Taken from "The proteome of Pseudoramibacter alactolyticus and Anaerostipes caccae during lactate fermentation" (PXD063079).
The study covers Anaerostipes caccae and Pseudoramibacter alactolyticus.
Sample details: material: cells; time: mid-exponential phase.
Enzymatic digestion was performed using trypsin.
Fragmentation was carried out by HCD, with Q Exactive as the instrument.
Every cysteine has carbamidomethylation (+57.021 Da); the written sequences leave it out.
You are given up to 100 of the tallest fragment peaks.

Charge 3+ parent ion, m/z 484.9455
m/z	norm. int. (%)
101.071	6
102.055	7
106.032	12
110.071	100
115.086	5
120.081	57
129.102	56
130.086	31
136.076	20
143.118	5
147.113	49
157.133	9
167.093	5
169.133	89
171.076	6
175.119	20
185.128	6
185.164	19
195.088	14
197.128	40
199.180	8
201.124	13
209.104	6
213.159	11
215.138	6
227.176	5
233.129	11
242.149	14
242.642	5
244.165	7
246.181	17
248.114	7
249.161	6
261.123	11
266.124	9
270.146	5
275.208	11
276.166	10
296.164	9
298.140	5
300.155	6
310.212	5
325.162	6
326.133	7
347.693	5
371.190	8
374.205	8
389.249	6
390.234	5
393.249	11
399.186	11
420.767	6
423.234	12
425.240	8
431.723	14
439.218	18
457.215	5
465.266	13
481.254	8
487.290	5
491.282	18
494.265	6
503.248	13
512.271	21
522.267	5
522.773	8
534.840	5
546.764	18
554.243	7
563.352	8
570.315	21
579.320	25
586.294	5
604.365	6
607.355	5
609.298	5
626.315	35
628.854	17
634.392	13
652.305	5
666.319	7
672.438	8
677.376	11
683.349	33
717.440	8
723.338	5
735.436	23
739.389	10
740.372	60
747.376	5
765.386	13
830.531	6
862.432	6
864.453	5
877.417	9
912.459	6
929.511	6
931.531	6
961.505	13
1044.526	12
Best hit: VPVLDGHTAAVFVK, probability 99%
Mods: none
Theoretical neutral mass: 1451.8136 Da
Source protein: Aspartate-semialdehyde dehydrogenase (asd, E6MK27)
Position in protein: 244-257
Species: Pseudoramibacter alactolyticus
Observed mass: 1451.815 Da
Stretches of unproven order: G6-H7
Peak annotations: 147.113 y1, 246.181 y2, 393.249 y3, 563.352 y5, 634.392 y6, 735.436 y7, 929.511 y9, 465.266 y9 2+, 522.773 y10 2+, 579.320 y11 2+, 628.854 y12 2+, 677.376 y13 2+, 197.128 b2, 961.505 b10, 481.254 b10 2+, 129.102 y1-H2O, 130.086 y1-NH3, 717.440 y7-H2O, 570.315 y11-H2O 2+, 169.133 a2, 167.093 GH-CO internal, 185.164 VL-CO internal, 195.088 GH internal, 213.159 VL internal, 242.149 AAV internal, 310.212 PVL internal, 425.240 PVLD internal, 110.071 imm. H, 120.081 imm. F